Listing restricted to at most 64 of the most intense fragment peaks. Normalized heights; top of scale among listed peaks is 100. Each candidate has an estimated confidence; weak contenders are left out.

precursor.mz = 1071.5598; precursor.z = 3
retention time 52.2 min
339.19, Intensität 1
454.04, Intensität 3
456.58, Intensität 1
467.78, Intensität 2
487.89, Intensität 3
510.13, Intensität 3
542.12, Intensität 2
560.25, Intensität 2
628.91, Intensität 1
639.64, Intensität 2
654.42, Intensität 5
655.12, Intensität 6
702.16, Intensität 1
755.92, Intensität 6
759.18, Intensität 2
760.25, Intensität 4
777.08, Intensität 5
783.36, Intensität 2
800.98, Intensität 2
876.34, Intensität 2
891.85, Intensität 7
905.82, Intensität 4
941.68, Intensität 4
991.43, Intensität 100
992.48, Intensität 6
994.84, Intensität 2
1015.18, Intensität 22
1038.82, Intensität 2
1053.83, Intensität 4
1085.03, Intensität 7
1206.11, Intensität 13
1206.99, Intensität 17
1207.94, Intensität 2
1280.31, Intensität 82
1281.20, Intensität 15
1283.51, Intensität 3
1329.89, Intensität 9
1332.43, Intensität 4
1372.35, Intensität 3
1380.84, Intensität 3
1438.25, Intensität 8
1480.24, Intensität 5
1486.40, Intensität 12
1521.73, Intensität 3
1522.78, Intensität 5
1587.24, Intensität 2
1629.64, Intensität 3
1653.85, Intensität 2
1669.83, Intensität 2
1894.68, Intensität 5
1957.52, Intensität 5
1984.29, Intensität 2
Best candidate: VAAPDTVFPFGQAENIWLPNATDIENKVR (fairly confident, 90%)
Modified residues: none
Mass error: +8.5 ppm
Share of listed intensity explained: 65%
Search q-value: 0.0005
Taxon: Trichococcus patagoniensis
Order not shown by the fragments: P9-E14, N15-A21, T22-R29
Matched peaks: y8++ = 487.89, y15++ = 891.85, y21++ = 1206.99, y22++ = 1280.31, y23++ = 1329.89, y26++ = 1486.40, y26+++ = 991.43, y27++ = 1521.73, y27+++ = 1015.18, y28+++ = 1038.82, b4 = 339.19, b5 = 454.04, b7 = 654.42, b13-H2O = 1283.51

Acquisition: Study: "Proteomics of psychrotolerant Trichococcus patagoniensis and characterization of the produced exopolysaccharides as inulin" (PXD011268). Source organism: Trichococcus patagoniensis. Sample details: strain: DSM 18806T; material: cells; treatment: growth at 0 °C; extract: French press lysate, in-gel tryptic digest; fraction: gel slice c. The digestion used trypsin. Fragmentation by CID; spectra measured on LTQ Orbitrap. Low-resolution MS/MS; allow 0.5 m/z on fragment masses.